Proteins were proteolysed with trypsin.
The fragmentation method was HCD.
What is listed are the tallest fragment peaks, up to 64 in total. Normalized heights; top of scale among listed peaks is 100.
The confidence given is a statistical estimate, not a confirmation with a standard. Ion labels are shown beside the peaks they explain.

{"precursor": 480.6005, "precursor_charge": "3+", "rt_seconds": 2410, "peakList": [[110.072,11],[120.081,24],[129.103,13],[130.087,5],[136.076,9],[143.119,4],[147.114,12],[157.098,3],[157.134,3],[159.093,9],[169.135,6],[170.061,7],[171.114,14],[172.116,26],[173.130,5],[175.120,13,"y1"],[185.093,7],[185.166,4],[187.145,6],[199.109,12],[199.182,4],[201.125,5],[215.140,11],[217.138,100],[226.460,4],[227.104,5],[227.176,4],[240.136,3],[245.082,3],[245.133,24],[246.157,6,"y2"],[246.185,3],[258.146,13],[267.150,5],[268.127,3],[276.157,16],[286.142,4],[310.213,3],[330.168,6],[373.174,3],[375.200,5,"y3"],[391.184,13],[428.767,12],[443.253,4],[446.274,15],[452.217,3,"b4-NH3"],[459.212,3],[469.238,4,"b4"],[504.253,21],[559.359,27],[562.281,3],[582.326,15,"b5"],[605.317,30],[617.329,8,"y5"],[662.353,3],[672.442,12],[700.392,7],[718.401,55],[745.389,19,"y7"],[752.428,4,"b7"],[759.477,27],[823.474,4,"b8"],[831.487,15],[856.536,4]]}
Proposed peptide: KPENLLGALEEAR
Match confidence: probable, 90%
Chemical formula: C62H106N18O21
Theoretical neutral mass: 1438.7780 Da
Intensity explained: 11%
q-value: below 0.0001
Order not shown by the fragments: K1-N4, L9-E10
Likely also present: TPSILALSR [z=2] - b2 199.109, b3 286.142, y4 446.274, y5 559.359, y6 672.442, y7 759.477